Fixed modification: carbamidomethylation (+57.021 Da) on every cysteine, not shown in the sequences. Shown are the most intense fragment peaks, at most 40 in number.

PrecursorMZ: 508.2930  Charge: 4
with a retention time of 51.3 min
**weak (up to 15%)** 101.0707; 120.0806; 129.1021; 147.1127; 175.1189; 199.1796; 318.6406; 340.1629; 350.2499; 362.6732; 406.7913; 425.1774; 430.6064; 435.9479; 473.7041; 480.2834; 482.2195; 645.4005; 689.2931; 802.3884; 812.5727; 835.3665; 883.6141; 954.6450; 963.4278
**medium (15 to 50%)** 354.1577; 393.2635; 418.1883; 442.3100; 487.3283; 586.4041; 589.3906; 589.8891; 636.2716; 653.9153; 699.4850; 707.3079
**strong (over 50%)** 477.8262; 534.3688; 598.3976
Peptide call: NPHTADAQQLAALIVAKLR
Match probability: 0.99
Modifications: none; Molecular formula: C89H152N28O26; Calculated monoisotopic mass: 2029.1433 Da; Error: -0.2 ppm; Share of listed intensity explained: 83%; Measured neutral mass: 2029.143 Da; Order not fixed by the main ion series: N1-D6, A16-L18
Peak labels: {"101.07": "imm(Q)", "175.12": "y1+", "318.64": "b6++", "350.25": "y6++", "354.16": "b7++", "406.79": "y7++", "418.19": "b8++", "425.18": "internal HTAD", "442.31": "y8++", "473.70": "b9-NH3++", "477.83": "y9++", "482.22": "b9++", "487.33": "y4+", "534.37": "y10++", "586.40": "y5+", "589.89": "y11-NH3++", "598.40": "y11++", "636.27": "b6+", "653.92": "y12-NH3++", "689.29": "b7-H2O+", "699.49": "y6+", "707.31": "b7+", "812.57": "y7+", "835.37": "b8+", "883.61": "y8+", "954.65": "y9+", "963.43": "b9+"}

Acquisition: Recorded for this sample: run type: standard. The experiment used HCD for fragmentation. Material: synthetic peptides.